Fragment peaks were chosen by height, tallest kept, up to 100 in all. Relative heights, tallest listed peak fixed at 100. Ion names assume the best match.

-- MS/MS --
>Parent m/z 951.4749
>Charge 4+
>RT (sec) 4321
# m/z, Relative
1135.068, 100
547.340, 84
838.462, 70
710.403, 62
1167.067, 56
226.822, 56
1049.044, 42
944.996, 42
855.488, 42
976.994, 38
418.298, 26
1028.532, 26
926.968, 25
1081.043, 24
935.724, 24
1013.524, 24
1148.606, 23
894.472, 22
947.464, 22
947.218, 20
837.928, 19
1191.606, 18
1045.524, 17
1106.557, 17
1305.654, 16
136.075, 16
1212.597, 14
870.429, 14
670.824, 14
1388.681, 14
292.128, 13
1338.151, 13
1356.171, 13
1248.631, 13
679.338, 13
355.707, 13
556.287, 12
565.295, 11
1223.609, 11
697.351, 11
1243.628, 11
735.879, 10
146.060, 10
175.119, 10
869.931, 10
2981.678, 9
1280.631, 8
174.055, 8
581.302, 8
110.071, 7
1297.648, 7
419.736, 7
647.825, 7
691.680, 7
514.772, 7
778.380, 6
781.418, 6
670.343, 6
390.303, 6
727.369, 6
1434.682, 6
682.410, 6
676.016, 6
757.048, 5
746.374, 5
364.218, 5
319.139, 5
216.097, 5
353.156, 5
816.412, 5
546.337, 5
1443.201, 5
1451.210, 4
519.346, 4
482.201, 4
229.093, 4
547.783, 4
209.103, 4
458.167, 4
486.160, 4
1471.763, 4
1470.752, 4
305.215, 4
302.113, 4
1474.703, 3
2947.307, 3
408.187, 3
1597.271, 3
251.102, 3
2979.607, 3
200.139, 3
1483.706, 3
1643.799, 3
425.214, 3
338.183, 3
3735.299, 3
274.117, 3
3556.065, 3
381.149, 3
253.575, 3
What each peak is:
y1 +R 175.119
y2 +Y 338.183
y3 +S 425.214
y5 +GV 581.302
y7 +SL 781.418
y11 1212.597
y16²⁺ 869.931
y18²⁺ +TI 976.994
y19²⁺ +H 1045.524
y19³⁺ 697.351
y20²⁺ +A 1081.043
y22²⁺ +GD 1167.067
y22³⁺ 778.380
y23²⁺ +I 1223.609
y24²⁺ +N 1280.631
b1 +(+304.21)-L 418.298
b2 +E 547.340
b3 +Y 710.403
b4 +Q 838.462
b5 +W(+3.99) 1028.532
b7 +TN 1243.628
b9 +NI 1470.752
y3-NH3 408.187
y11-CH4SO 1148.606
y16-CH4SO²⁺ 837.928
y18-CH4SO²⁺ 944.996
y19-CH4SO²⁺ 1013.524
y20-CH4SO²⁺ 1049.044
y22-CH4SO²⁺ 1135.068
y23-CH4SO²⁺ 1191.606
y24-CH4SO²⁺ 1248.631
y27-NH3²⁺ 1474.703
a1 390.303
a2 519.346
a3 682.410
prec-NH3⁴⁺ 947.218
internal-AH 209.103
internal-TN 216.097
internal-NN 229.093
internal-SY 251.102
internal-YQ 292.128
internal-QW(+3.99) 319.139
internal-GDAH 381.149
internal-YQW(+3.99) 482.201
imm(H) 110.071
imm(Y) 136.075
tag ion 305.215
y16²⁺ M+1 870.429
prec-NH3⁴⁺ M+1 947.464
b9 M+1 1471.763
Proposed sequence: (+304.21)-LEYQW(+3.99)TNNIGDAHTIGTRPDNGM(+15.99)LSLGVSYR, 90%
PTMs: a TMTpro tag on the N-terminus, oxidation to kynurenine on W5 and oxidation on M23
Elemental formula: C158[13C]7H257N45[15N]2O54S
Theoretical neutral mass: 3801.8705 Da
Mass error: -0.0 ppm
Share of listed intensity explained: 66%
Cleavages seen: 18 of 30
Measured neutral mass: 3801.870 Da
Order not shown by the fragments: T6-N7, G10-D11, T14-I15, G16-D20, N21-L24, S25-L26, G27-V28

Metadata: Enzymatic digestion was performed using trypsin. The instrument used was Orbitrap Fusion Lumos.